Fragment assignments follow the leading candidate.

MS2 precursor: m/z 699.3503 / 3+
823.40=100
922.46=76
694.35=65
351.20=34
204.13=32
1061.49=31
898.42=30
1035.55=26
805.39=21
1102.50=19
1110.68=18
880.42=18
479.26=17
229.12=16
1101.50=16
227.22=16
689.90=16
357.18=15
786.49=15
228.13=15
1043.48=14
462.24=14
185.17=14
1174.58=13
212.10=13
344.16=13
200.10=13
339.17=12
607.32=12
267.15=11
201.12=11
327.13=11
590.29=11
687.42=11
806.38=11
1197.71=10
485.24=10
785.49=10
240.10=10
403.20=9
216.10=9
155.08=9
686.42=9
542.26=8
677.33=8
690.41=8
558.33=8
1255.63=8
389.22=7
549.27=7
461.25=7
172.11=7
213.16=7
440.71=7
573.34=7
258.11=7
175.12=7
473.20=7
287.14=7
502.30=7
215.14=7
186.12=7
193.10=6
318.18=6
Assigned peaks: y2 204.13, y3 351.20, y4 479.26, y5 607.32, y6 694.35, y7 823.40, y8 922.46, y9 1035.55, y11 1255.63, b3 228.13, b4 357.18, b5 485.24, b6 542.26, b10 898.42, b11 1061.49, b12 1174.58, y2-H2O 186.12, y4-H2O 461.25, y4-NH3 462.24, y5-NH3 590.29, y6-NH3 677.33, y7-H2O 805.39, y7-H2O^2+ 403.20, b4-H2O 339.17, b10-H2O 880.42, b11-H2O 1043.48, GP internal 155.08, LV-CO internal 185.17, VE-CO internal 201.12, LV internal 213.16, SQ internal 216.10, VE internal 229.12, EQ-H2O internal 240.10, EQ internal 258.11, SQQ internal 344.16, ESQQ internal 473.20
Peptide candidates:
1. AGVEQGPTTGYLVESQQFGK: 0.99
PTMs: none; Theoretical neutral mass: 2095.0222 Da; From protein: Trifunctional enzyme subunit alpha, mitochondrial (hadhab, A3KMH5); Observed mass: 2095.029 Da; Order taken from the database: A1-V3, P7-T9, G19-K20
Probably mixed in: QASPNIVIALAGNK (2+, m/z 698.40): b2 200.10, b3 287.14, y3 318.18, y4 389.22, y5 502.30, y6 573.34, y7 686.42, y8 785.49

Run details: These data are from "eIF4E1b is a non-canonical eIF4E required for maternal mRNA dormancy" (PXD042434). In terms of species, the sample is from Danio rerio. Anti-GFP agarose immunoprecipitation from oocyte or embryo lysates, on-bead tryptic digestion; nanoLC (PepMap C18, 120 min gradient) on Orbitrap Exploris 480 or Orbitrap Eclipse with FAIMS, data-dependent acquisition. Digestion: trypsin. Spectra were acquired by HCD fragmentation.